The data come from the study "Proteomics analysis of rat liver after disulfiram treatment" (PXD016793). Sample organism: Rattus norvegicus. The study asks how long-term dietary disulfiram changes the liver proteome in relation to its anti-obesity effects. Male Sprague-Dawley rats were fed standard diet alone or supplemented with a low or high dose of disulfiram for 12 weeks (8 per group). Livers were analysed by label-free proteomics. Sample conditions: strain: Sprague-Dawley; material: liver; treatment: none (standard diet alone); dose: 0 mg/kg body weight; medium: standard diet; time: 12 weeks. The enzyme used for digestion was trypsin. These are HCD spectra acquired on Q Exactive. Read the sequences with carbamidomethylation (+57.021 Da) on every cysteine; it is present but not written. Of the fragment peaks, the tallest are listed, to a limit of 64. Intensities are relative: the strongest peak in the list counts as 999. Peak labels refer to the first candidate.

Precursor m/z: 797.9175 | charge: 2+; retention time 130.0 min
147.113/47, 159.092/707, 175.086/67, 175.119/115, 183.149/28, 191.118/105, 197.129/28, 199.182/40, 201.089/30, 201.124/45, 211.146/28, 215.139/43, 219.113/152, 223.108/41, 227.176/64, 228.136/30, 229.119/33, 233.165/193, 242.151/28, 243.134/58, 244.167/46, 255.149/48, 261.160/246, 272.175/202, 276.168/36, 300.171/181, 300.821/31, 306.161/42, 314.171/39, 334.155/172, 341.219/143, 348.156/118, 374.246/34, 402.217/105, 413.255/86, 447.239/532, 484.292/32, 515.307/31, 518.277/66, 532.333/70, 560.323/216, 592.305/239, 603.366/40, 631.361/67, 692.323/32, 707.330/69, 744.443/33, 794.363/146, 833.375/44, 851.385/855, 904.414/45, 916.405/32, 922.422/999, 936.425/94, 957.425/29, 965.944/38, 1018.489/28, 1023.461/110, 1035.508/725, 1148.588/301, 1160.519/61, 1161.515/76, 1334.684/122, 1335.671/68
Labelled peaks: 175.119 = y(1) +R, 276.168 = y(2) +T, 592.305 = y(5) +SQT, 707.330 = y(6) +D, 794.363 = y(7) +S, 851.385 = y(8) +G, 922.422 = y(9) +A, 1035.508 = y(10) +L, 1148.588 = y(11) +L, 261.160 = b(2) +IF, 447.239 = b(3) +W, 560.323 = b(4) +L, 744.443 = b(6) +LA, 833.375 = y(8)-18, 904.414 = y(9)-18, 1018.489 = y(10)-17, 233.165 = a(2), 199.182 = LL-28 internal, 227.176 = LL internal, 242.151 = LAG internal, 272.175 = WL-28 internal, 300.171 = WL internal, 306.161 = FW-28 internal, 334.155 = FW internal, 413.255 = WLL internal, 484.292 = WLLA internal, 159.092 = Imm-W
Possible peptides:
1. IFWLLAGSDSQTTR	almost certain
Modifications: none
Molecular formula: C72H111N19O22
Theoretical neutral mass: 1593.8151 Da
Mass error: +3.3 ppm
Intensity explained: 74%
Cleavages seen: 10 of 13
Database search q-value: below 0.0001
Protein: Threonine synthase-like 2 (Thnsl2, Q5M7T9)
Protein positions: 325-338
Protein's organism: Rattus norvegicus
Measured neutral mass: 1593.820 Da
Residues the ladder does not order: I1-F2, S10-T12